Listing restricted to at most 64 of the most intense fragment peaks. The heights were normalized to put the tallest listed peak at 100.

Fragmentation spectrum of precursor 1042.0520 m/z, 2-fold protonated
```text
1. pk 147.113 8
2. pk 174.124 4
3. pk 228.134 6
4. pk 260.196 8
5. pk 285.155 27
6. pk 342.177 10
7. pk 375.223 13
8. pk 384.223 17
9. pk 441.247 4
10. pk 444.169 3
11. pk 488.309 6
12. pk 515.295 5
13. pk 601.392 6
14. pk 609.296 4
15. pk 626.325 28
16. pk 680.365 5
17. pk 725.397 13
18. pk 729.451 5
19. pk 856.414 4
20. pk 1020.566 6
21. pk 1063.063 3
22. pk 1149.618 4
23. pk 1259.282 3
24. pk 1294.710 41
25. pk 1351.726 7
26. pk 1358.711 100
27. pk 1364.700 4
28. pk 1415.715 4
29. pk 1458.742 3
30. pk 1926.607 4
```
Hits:
1) [Carbamidomethyl]-VQVNQVPGGM[Oxidation]ISNLANQLK 30%
2) [Carbamidomethyl]-VQVNQVP[Oxidation]GGMISNLANQLK 5%
Localization is not certain.
Observed mass: 2082.089 Da
Identified fragments, assuming the first:
y1: 147.113
int. QV: 228.134
y2: 260.196
b2: 285.155
int. QVN: 342.177
b3: 384.223
int. VNQV: 441.247
b5-NH3: 609.296
b5: 626.325
b6: 725.397
y13-CH4SO: 1294.710
y13: 1358.711

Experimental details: Species: Pseudomonas aeruginosa BWHPSA046. The digestion used trypsin. The spectra were recorded on Q Exactive Plus. Peaks come from MaxQuant's processed lists, in which most multiply charged fragments are given as 1+.